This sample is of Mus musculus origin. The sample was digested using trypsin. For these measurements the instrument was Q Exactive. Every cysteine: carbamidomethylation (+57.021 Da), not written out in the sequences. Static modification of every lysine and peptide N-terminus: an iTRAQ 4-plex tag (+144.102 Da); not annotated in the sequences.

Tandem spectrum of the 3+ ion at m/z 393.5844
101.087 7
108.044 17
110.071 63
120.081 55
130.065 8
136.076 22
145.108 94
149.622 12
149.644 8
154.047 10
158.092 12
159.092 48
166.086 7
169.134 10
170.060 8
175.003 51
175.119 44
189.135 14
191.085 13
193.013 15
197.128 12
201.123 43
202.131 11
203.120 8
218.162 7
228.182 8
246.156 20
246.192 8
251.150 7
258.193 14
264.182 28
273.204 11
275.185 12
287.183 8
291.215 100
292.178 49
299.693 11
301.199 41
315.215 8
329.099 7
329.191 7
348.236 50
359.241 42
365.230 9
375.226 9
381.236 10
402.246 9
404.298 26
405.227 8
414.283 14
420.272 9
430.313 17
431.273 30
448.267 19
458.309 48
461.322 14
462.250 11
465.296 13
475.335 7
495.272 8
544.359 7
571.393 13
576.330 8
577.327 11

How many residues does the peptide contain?
Peptide length = 8 residues.

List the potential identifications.
TLVLLM(+15.99)GK, almost certain

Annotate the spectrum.
291.215 = y1, 348.236 = y2, 495.272 = y3, 246.156 = b1, 359.241 = b2, 458.309 = b3, 571.393 = b4, 273.204 = y1-H2O, 431.273 = y3-CH4SO, 544.359 = y4-CH4SO, 402.246 = y6-NH3^2+, 218.162 = a1, 430.313 = a3, 145.108 = whole tag

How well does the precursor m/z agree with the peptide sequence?
The expected m/z is 393.5855, making the error -2.9 ppm.